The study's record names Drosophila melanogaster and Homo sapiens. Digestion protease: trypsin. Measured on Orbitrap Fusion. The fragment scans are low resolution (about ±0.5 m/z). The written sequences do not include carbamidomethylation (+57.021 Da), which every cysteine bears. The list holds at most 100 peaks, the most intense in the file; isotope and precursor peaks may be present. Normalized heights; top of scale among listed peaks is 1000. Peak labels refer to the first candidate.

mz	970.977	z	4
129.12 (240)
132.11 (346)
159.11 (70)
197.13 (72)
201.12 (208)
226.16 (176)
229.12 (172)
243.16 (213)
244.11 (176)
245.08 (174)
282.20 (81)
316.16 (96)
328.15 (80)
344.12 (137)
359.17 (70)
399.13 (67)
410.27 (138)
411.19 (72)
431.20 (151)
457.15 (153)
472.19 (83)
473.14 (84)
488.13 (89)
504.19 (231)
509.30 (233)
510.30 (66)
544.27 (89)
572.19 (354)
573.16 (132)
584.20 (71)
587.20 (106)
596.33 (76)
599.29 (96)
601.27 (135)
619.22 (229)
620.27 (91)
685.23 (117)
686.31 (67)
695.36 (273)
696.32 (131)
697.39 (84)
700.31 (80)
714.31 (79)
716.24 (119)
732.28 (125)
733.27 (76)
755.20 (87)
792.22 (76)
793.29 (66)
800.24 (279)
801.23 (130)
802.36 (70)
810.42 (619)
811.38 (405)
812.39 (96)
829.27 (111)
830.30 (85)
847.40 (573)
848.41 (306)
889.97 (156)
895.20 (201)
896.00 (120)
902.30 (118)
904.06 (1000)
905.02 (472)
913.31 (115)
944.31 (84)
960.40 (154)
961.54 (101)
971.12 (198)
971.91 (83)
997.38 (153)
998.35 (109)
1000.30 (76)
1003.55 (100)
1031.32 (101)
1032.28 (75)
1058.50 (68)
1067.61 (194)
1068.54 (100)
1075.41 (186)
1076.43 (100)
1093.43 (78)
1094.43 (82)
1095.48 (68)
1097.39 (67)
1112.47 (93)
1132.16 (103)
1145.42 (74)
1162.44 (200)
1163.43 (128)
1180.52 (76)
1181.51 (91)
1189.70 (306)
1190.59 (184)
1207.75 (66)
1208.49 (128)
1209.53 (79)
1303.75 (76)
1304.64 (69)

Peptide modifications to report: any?
No.

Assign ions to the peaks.
904.06: b17^2, 810.42: b8, 847.40: y7, 811.38: b8 isotope, 132.11: y1, 848.41: y7 isotope, 1189.70: b22^2, 695.36: b7, 509.30: b5, 504.19: y4, 619.22: y5, 1162.44: y10, 1067.61: b20^2, 1075.41: y9, 226.16: b2, 960.40: y8, 410.27: b4, 601.27: y5-H2O, 696.32: b7 isotope, 1163.43: y10 isotope, 1208.49: b11, 732.28: y6, 1132.16: b21^2, 961.54: y8 isotope, 1076.43: y9 isotope, 620.27: y5 isotope, 1094.43: y19^2, 714.31: y6-H2O, 1209.53: b11 isotope, 1093.43: b10, 596.33: b6, 1303.75: b24^2, 733.27: y6 isotope, 1145.42: y10-NH3, 159.11: Imm-W, 510.30: b5 isotope

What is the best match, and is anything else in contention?
KPAIVSVDPWDGKDGQLPTEEDIDLSDIDLDKDEL (99%)

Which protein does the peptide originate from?
Protein disulfide-isomerase A6 homolog (CaBP1, Q9V438, Drosophila melanogaster), residues 399 to 433.

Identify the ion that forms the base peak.
Peak at m/z 904.06, assigned b17^2: the first 17 residues (KPAIVSVDPWDGKDGQL), charge 2+.

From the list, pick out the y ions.
y1, y4, y5, y6, y7, y8, y9, y10 and y19.

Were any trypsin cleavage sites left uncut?
Yes: after K13 and K32 (2 in all).